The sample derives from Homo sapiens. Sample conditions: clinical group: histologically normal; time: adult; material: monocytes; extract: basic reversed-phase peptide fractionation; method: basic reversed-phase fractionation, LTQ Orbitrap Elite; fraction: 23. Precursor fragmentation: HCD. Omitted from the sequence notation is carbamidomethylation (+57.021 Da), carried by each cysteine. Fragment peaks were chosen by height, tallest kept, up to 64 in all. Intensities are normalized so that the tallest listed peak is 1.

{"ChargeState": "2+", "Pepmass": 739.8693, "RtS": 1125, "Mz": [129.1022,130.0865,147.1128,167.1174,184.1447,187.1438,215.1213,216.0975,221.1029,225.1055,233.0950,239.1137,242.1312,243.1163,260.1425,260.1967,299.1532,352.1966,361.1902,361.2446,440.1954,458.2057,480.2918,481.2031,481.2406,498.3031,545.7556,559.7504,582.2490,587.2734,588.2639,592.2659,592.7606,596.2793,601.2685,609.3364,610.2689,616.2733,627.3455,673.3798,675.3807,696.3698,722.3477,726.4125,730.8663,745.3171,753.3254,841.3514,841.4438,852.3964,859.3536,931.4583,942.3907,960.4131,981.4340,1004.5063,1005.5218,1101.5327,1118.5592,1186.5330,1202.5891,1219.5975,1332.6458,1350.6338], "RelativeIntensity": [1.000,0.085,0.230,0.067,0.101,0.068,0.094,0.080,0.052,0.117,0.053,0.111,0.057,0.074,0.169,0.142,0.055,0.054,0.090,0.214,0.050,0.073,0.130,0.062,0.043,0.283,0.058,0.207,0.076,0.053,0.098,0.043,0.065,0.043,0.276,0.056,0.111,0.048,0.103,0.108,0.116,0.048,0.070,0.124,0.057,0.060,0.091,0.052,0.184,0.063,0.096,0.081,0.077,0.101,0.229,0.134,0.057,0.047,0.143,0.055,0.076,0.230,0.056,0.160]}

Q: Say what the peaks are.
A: 129.1022 -> y1-H2O, 130.0865 -> y1-NH3, 147.1128 -> y1, 216.0975 -> TN internal, 221.1029 -> HT-H2O internal, 233.0950 -> MT internal, 239.1137 -> HT internal, 242.1312 -> b2-H2O, 243.1163 -> b2-NH3, 260.1425 -> b2, 260.1967 -> y2, 352.1966 -> HTI internal, 361.1902 -> b3, 361.2446 -> y3, 458.2057 -> b4-NH3, 480.2918 -> y4-H2O, 481.2031 -> DVEH internal, 481.2406 -> EHTI internal, 498.3031 -> y4, 559.7504 -> b9^2, 601.2685 -> b10-H2O^2, 609.3364 -> y5-H2O, 610.2689 -> b10^2, 627.3455 -> y5, 726.4125 -> y6, 730.8663 -> precursor-H2O^2, 753.3254 -> b6, 841.4438 -> y7, 852.3964 -> b7, 981.4340 -> b8, 1004.5063 -> y8, 1219.5975 -> y10, 1350.6338 -> y11

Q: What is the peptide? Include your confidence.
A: KMTNYDVEHTIK
Match confidence: 0.99

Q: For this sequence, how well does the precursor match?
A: Error in ppm: +0.4 (calculated m/z 739.8690).

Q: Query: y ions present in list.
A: y1, y2, y3, y4, y5, y6, y7, y8, y10 and y11.

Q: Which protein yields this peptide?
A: Annexin A6 (ANXA6, P08133), residues 568 to 579.